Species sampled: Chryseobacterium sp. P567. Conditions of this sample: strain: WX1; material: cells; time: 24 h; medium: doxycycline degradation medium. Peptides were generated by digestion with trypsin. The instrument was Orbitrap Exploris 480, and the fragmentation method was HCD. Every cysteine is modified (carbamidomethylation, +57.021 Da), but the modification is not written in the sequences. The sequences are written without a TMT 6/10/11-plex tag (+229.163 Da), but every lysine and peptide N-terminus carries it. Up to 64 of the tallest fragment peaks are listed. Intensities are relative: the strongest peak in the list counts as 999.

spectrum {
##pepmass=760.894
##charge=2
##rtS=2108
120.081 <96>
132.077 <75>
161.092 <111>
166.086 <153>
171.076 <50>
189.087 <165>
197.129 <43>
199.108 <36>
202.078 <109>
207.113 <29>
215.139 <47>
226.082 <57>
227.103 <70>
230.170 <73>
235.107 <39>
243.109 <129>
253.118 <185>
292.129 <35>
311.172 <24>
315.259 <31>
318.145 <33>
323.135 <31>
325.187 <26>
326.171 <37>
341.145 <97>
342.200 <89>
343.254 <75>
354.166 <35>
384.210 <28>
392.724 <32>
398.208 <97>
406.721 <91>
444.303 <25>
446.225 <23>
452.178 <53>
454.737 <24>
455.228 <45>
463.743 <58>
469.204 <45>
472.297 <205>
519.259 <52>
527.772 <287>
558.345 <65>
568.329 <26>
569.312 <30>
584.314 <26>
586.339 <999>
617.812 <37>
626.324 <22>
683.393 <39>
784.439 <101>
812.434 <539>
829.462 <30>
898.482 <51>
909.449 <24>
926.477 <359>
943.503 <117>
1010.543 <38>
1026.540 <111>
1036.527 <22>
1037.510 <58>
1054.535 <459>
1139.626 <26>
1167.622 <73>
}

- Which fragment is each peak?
  120.081 F immonium, 161.092 int. TS-CO, 166.086 y1, 171.076 int. TS-H2O, 189.087 int. TS, 197.129 int. IT-H2O, 199.108 int. PE-CO, 215.139 int. IT, 227.103 int. PE, 230.170 tag ion, 235.107 y2-H2O, 243.109 int. NQ, 253.118 y2, 315.259 a1, 323.135 int. ENP-H2O, 341.145 int. ENP, 343.254 b1, 354.166 y3, 444.303 a2, 469.204 int. PENQ, 472.297 b2, 558.345 a3, 568.329 b3-H2O, 569.312 b3-NH3, 586.339 b3, 683.393 b4, 784.439 a5, 812.434 b5, 898.482 a6, 909.449 b6-NH3, 926.477 b6, 1026.540 a7, 1036.527 b7-H2O, 1037.510 b7-NH3, 1054.535 b7, 1139.626 a8, 1167.622 b8

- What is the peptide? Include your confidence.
  LENPENQITSF [confident, 99%]